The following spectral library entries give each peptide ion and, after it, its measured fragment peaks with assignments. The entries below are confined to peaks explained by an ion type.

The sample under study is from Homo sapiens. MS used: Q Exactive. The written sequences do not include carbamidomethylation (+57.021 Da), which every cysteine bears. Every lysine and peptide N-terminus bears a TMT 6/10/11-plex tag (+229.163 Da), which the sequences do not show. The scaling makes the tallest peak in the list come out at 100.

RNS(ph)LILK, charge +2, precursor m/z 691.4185
230.1703: 100.0 (tag ion)
376.2758: 49.4 (y1+)
386.2721: 10.7 (b1+)
489.3600: 18.7 (y2+)
500.3133: 4.5 (b2+)
569.3358: 13.4 (b3-H3PO4+)
602.4445: 7.8 (y3+)
642.4324: 59.1 (parent-H3PO4++)
715.5285: 7.8 (y4+)
Certainty: confident